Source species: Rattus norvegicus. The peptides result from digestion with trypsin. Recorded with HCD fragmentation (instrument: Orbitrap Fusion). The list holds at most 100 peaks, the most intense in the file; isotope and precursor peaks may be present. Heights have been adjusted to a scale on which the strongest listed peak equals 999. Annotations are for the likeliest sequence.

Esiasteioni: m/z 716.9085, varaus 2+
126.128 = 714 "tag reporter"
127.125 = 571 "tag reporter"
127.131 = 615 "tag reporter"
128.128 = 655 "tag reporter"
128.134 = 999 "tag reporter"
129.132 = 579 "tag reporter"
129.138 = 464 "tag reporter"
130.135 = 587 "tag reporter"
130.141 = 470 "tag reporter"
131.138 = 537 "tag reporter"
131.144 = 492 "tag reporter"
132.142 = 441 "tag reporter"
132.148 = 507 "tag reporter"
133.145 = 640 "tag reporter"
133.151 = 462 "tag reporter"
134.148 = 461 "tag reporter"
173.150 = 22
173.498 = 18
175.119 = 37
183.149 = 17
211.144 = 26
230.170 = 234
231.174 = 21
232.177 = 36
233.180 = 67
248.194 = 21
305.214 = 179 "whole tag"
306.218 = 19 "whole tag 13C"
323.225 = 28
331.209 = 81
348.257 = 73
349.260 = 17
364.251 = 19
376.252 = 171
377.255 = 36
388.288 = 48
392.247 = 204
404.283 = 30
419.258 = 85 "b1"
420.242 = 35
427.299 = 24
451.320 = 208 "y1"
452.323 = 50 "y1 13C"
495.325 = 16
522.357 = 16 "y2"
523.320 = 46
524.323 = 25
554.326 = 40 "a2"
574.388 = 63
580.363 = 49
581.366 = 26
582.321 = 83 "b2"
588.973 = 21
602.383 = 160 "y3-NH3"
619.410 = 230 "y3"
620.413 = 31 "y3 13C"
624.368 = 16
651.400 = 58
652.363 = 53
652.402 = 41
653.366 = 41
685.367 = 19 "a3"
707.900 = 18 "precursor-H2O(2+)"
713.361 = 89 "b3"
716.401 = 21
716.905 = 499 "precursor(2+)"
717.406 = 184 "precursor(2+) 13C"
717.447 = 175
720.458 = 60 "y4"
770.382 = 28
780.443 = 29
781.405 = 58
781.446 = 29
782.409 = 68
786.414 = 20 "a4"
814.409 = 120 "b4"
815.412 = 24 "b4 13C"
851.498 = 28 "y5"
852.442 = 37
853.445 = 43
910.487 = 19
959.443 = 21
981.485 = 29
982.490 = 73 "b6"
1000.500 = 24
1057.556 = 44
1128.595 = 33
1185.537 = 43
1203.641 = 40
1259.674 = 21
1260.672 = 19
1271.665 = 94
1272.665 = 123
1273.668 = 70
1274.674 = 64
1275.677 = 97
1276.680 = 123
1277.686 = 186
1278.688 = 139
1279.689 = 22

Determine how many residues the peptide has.
The peptide has 7 residues.

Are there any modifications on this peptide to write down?
Yes, report a TMTpro tag on the N-terminus and a TMTpro tag on K7.

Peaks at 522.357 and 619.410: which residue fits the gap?
Subtraction gives 97.053, which matches the residue mass of proline (P) (97.053).

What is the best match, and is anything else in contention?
{"(tmtpro)-NYMTPAK(tmtpro)": 0.99}
Probably co-isolated: (tmtpro)-AFEEAEK(tmtpro) (2+, m/z 716.40): 523.320 -> b2, 580.363 -> y2, 651.400 -> y3, 652.363 -> b3, 780.443 -> y4, 781.405 -> b4, 852.442 -> b5, 981.485 -> b6